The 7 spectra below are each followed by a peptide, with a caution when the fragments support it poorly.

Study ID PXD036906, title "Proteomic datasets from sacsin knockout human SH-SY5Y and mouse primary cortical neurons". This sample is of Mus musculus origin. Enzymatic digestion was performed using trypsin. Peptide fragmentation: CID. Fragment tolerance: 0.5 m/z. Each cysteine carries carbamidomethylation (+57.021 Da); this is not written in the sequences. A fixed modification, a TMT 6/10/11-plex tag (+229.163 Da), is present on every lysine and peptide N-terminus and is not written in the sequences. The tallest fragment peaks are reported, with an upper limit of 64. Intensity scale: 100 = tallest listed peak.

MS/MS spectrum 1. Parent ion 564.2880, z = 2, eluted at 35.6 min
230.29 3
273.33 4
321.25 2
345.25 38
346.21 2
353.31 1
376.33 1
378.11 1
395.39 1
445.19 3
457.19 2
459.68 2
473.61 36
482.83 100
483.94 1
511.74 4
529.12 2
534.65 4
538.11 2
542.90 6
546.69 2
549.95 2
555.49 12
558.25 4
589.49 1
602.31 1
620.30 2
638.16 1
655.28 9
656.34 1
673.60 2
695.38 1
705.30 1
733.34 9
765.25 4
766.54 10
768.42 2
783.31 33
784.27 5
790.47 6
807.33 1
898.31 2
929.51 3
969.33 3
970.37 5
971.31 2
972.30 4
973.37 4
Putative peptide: DQPYGRY
Probability correct: 85%
Calculated mass: 1126.5610 Da; Precursor error: +0.4 ppm; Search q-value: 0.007; Organism: Mus musculus; Residues the ladder does not order: R6-Y7
Peaks accounted for:
345.25  b1
473.61  b6++ or b2
783.31  y6
555.49  precursor-H2O++
655.28  y5
733.34  b4
790.47  b5
784.27  y6 isotope
765.25  y6-H2O
558.25  y4
929.51  b6-NH3
445.19  a2
321.25  y2-NH3
656.34  y5 isotope

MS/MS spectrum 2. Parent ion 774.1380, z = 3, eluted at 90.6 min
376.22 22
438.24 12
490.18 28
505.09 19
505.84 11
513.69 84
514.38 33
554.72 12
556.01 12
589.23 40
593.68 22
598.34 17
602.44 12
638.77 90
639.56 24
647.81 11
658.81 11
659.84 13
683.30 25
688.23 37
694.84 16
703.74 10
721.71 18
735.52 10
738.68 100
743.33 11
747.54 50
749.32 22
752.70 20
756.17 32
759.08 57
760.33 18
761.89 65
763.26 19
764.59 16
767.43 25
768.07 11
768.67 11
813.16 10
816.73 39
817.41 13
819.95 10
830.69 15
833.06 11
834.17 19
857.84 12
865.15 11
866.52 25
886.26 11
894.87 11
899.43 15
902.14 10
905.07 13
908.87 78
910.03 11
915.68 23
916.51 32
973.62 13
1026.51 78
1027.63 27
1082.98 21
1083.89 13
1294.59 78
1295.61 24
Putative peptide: IQVLPVDNSVPQIVVNK
Probability correct: 90%
Calculated mass: 2319.3932 Da; Precursor error: -0.4 ppm; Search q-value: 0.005; Organism: Mus musculus; Residues the ladder does not order: I1-L4, P5-V10, P11-I13
Peaks accounted for:
638.77  b10-H2O++
513.69  y7++
1294.59  b10
1026.51  y7
589.23  y3
816.73  b13++
688.23  y4
916.51  b15++ or y15-H2O++
490.18  y2
1027.63  y7 isotope
866.52  b14++
683.30  b4
1295.61  b10 isotope
376.22  y1
647.81  b10++
768.07  precursor-H2O+++

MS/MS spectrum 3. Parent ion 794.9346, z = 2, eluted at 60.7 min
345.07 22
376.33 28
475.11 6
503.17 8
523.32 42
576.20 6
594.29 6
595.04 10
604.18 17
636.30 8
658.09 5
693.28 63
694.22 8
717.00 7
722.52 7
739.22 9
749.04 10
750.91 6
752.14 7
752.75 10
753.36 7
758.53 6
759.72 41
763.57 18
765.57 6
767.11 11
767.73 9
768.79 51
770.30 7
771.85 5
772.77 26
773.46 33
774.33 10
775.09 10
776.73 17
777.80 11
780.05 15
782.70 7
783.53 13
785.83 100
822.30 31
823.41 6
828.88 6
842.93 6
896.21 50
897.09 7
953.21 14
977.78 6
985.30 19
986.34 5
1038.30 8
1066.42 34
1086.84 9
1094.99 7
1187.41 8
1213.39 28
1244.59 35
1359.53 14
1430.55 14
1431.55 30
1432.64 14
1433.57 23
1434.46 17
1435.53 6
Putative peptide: no peptide assigned

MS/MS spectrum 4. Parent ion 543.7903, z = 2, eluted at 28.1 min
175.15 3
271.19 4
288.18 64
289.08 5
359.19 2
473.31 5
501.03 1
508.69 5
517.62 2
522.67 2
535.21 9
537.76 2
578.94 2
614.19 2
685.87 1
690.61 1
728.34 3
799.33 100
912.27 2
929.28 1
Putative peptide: ENPNDLR
Probability correct: 85%
Calculated mass: 1085.5668 Da; Precursor error: -0.7 ppm; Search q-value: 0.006; Organism: Mus musculus; Residues the ladder does not order: P3-D5
Peaks accounted for:
799.33  b5
288.18  y2
473.31  b2
271.19  y2-NH3
728.34  y6
175.15  y1
359.19  b1
912.27  b6

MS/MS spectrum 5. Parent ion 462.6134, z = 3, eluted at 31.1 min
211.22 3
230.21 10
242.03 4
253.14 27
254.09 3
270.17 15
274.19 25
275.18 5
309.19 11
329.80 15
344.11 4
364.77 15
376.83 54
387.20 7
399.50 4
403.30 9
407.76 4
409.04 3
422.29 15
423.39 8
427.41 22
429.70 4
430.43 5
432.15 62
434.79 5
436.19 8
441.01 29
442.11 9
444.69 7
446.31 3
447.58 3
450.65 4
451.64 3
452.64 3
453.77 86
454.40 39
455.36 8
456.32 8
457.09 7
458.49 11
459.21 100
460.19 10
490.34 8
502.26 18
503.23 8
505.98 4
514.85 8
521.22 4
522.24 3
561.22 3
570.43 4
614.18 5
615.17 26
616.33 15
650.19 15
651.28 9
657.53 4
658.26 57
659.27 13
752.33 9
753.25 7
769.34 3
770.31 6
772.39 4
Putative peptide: NDLRPANK
Probability correct: 85%
Calculated mass: 1384.8192 Da; Precursor error: -0.6 ppm; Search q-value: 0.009; Organism: Mus musculus; Residues the ladder does not order: none
Peaks accounted for:
459.21  b2
658.26  y4
329.80  y4++
364.77  b4++
659.27  y4 isotope
460.19  b2 isotope
490.34  y2
407.76  y5++
505.98  b7++
344.11  b1
561.22  y3

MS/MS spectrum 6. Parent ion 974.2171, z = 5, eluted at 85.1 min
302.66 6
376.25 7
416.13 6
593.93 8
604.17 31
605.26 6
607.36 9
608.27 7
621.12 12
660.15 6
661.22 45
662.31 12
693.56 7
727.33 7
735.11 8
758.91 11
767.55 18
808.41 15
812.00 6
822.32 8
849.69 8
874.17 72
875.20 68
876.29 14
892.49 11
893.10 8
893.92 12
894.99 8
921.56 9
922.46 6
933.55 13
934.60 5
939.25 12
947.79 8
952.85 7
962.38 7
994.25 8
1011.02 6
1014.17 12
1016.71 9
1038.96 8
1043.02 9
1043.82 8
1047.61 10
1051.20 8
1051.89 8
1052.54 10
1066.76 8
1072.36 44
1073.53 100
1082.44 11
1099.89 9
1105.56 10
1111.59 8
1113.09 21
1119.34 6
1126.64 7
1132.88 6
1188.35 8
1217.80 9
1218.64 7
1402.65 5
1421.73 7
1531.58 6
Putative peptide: no confident match

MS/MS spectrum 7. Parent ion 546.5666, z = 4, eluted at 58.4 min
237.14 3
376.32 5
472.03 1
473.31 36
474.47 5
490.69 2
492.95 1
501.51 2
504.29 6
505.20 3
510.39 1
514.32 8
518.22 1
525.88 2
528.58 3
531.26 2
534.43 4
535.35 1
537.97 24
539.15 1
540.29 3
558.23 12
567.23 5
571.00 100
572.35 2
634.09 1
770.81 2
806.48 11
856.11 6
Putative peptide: RPEESVQETLAAAVPK
Probability correct: 80%
Peaks accounted for:
473.31  y2
806.48  b13++
856.11  b14++
474.47  y2 isotope
376.32  y1
528.58  b7++
237.14  y2++
572.35  y3